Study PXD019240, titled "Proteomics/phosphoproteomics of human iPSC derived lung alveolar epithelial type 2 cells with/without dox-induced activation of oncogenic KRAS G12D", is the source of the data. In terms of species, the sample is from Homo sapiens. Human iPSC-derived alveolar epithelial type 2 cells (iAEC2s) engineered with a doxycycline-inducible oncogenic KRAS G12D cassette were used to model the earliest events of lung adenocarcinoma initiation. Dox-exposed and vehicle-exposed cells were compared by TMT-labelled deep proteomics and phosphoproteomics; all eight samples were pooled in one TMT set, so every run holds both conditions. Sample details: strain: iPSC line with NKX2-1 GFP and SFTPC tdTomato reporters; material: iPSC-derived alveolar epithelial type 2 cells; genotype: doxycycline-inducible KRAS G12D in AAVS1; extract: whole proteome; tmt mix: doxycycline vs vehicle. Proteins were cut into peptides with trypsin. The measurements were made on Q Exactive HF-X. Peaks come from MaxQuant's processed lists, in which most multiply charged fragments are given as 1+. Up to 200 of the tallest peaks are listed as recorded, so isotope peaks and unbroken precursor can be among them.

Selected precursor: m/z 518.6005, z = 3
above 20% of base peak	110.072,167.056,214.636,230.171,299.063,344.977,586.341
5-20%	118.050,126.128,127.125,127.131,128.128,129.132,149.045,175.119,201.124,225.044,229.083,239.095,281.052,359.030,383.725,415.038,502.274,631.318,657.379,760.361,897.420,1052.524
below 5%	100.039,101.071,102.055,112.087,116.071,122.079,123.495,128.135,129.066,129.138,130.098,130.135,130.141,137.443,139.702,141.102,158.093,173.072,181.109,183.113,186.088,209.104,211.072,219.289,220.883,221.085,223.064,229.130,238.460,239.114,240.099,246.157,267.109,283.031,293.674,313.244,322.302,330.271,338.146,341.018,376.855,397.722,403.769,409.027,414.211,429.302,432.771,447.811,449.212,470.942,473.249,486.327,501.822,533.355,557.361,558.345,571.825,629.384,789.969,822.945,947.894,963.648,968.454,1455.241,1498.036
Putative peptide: [+229.1629]-QK[+100.0160]AHEEANAAR
P(correct): 90%
Calculated monoisotopic mass: 1552.7797 Da; Bond coverage: 7 of 10; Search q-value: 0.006; From protein: U4/U6 small nuclear ribonucleoprotein Prp3 (PRPF3, O43395); Protein positions: 508-518; Precursor neutral mass: 1552.780 Da
Ion assignments:
- 175.119: y1+
- 246.157: y2+
- 502.274: y5+
- 631.318: y6+
- 760.361: y7+
- 897.420: y8+
- 449.212: y8++
- 968.454: y9+
- 586.341: b2+
- 293.674: b2++
- 657.379: b3+
- 397.722: b4++
- 1052.524: b6+
- 158.093: y1-NH3+
- 229.130: y2-NH3+
- 414.211: y4-NH3+
- 558.345: a2+
- 629.384: a3+
- 338.146: int(AHE)
- 101.071: Q immonium
- 102.055: E immonium
- 110.072: H immonium
- 112.087: R-NH3 immonium
- 230.171: tag ion
- 126.128: reporter ion
- 127.125: reporter ion
- 127.131: reporter ion
- 128.128: reporter ion
- 128.135: reporter ion
- 129.132: reporter ion
- 129.138: reporter ion
- 130.135: reporter ion
- 130.141: reporter ion